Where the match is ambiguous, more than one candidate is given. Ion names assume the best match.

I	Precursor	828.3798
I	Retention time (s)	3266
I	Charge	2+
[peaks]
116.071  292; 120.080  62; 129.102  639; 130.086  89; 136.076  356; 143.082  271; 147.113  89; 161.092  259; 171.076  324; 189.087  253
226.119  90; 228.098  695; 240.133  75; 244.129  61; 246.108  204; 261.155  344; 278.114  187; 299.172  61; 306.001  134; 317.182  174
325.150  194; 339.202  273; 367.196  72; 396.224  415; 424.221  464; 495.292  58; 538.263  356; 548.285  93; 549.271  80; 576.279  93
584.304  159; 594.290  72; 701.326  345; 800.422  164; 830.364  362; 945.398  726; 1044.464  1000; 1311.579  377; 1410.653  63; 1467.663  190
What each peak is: y8 at 1044.46 | y7 at 945.40 | b3-H2O at 228.10 | y1-H2O at 129.10 | y3 at 424.22 | y11 at 1311.58 | y6 at 830.36 | y4 at 538.26 | imm(Y) at 136.08 | y5 at 701.33 | y2 at 261.16 | b2-H2O at 171.08 | a2 at 161.09 | b2 at 189.09 | b3 at 246.11 | y13 at 1467.66 | int YN at 278.11 | y1 at 147.11 | y1-NH3 at 130.09 | int VN[-17.0265]GI at 367.20 | b7-H2O at 594.29 | y12 at 1410.65 | y2-NH3 at 244.13
Candidate: STGVN[-17.0265]GIVDEYNYNK
Estimated probability: 70%

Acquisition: Taxonomy: Clostridioides difficile 630. Conditions of this sample: strain: 630; material: spores; extract: total spore proteins, urea 8 M. Digestion of the proteins employed trypsin. Spectra were recorded on Q Exactive HF using HCD fragmentation.